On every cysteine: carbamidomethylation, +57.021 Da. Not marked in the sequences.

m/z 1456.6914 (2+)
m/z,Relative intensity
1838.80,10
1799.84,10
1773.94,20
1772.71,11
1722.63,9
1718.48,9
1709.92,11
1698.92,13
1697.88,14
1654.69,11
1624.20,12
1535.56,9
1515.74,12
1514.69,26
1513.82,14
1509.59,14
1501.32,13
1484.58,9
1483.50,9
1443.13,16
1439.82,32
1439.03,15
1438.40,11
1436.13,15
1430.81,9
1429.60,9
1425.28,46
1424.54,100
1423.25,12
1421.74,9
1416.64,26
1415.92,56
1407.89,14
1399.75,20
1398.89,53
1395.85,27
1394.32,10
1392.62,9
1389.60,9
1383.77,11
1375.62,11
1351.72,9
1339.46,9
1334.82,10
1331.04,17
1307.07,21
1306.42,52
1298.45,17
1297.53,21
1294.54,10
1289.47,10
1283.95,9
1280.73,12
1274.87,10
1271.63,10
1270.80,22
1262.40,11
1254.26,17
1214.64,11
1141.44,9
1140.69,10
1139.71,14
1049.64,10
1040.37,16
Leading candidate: NHKEEM(ox)SQLTGQN(deam)SGDVNVEINVAPGK (confidence 90%)
Calculated mass: 2911.3618 Da
Error: +2.2 ppm
Share of listed intensity explained: 16%
Bond coverage: 5 of 26
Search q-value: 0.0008
Source protein: Keratin, type I cytoskeletal 9 (KRT9, P35527)
Residues the ladder does not order: N1-L9, G11-Q12, S14-D16, V17-K27
Annotated peaks:
- y11, 1139.71
- y14, 1398.89
- y15, 1513.82
- y18, 1799.84
- b10, 1214.64
- b13, 1514.69
- b16, 1773.94
- y11 13C, 1140.69
- b13 13C, 1515.74

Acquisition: Species: Homo sapiens. Experimental condition: material: decellularized left ventricular extracellular matrix (pooled). enzyme=trypsin. Fragmentation: CID; instrument: LTQ Orbitrap. Low-resolution MS/MS; allow 0.5 m/z on fragment masses.